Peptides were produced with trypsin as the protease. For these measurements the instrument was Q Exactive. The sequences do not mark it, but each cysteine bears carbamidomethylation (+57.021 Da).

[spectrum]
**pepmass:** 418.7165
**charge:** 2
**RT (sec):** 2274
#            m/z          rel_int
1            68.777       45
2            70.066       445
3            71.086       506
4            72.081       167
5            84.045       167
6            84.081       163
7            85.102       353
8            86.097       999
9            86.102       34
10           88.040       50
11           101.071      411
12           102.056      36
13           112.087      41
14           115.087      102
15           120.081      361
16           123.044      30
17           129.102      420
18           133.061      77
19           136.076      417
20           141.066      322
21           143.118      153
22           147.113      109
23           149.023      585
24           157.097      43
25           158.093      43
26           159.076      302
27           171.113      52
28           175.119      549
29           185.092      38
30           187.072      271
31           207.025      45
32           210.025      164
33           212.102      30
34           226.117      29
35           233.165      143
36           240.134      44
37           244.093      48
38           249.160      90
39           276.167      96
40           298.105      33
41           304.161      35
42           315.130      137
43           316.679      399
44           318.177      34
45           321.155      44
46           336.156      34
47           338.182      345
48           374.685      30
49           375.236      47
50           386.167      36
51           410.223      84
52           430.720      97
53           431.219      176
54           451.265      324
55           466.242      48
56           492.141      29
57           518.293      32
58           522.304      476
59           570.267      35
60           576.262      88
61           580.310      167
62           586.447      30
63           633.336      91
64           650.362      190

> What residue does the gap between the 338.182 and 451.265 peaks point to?
They sit 113.083 apart, and that matches leucine or isoleucine (L/I) (residue mass 113.084).

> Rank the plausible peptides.
#1 ADQALYR, confident

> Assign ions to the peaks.
84.045 is Imm-Q-17, 86.097 is Imm-L/I, 88.040 is Imm-D, 101.071 is Imm-Q, 112.087 is Imm-R-17, 136.076 is Imm-Y, 158.093 is y1-17, 159.076 is a2, 175.119 is y1, 187.072 is b2, 298.105 is b3-17, 315.130 is b3, 321.155 is y2-17, 338.182 is y2, 374.685 is y6-17^2, 386.167 is b4, 451.265 is y3, 522.304 is y4, 633.336 is y5-17, 650.362 is y5

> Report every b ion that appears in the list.
b2, b3 and b4.